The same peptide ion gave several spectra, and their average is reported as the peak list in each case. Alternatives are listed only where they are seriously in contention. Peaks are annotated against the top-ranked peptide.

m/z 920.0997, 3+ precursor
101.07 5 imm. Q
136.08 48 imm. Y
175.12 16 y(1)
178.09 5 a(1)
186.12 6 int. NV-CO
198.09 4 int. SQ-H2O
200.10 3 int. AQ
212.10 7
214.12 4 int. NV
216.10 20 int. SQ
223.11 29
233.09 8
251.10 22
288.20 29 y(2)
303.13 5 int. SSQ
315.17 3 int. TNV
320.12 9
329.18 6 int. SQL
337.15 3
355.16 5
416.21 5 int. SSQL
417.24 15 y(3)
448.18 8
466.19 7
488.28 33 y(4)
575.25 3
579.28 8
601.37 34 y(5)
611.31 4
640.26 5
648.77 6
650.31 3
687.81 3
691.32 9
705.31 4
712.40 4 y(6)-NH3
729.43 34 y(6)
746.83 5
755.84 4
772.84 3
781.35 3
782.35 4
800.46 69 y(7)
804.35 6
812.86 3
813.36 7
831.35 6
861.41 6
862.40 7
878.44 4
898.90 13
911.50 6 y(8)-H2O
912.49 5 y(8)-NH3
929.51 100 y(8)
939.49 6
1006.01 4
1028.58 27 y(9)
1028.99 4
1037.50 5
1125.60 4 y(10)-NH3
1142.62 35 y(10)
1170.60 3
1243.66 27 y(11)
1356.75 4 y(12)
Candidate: (+42.01)-YSSQLAQM(+15.99)QC(+57.02)M(+15.99)ITNVEAQLAEIR [0.99]
Elemental formula: C114H188N32O41S3; Monoisotopic mass: 2757.2772 Da; Cleavages seen: 12 of 22; Residues whose order the peaks leave open: Y1-M11

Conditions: The sample analysed here came from Homo sapiens. Fragmentation | HCD.